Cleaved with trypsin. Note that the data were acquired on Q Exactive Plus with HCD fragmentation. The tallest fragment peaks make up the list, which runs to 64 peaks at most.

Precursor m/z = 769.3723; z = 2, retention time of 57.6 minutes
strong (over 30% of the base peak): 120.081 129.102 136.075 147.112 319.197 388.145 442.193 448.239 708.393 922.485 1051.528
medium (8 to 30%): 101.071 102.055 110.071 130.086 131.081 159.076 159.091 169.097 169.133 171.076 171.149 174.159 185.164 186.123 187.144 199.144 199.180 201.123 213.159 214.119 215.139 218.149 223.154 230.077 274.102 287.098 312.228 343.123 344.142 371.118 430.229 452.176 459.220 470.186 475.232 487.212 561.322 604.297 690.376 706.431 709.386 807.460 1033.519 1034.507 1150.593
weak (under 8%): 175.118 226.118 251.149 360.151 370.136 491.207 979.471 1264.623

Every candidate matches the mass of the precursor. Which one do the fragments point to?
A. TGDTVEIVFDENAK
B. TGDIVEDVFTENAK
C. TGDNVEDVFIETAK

Candidate C: TGDNVEDVFIETAK. b and y ions matched in the spectrum: 5 for A, 5 for B and 14 for C.

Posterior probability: 0.99
Ion assignments: 147.112 (y1), 218.149 (y2), 319.197 (y3), 448.239 (y4), 561.322 (y5), 708.393 (y6), 807.460 (y7), 922.485 (y8), 1051.528 (y9), 1150.593 (y10), 159.076 (b2), 274.102 (b3), 388.145 (b4), 487.212 (b5), 129.102 (y1-H2O), 130.086 (y1-NH3), 201.123 (y2-NH3), 430.229 (y4-H2O), 690.376 (y6-H2O), 1033.519 (y9-H2O), 1034.507 (y9-NH3), 370.136 (b4-H2O), 371.118 (b4-NH3), 470.186 (b5-NH3), 131.081 (a2), 360.151 (a4), 459.220 (a5), 186.123 (NV-CO internal), 214.119 (NV internal), 230.077 (DN internal), 287.098 (GDN internal), 344.142 (VED internal), 102.055 (imm(E)), 120.081 (imm(F))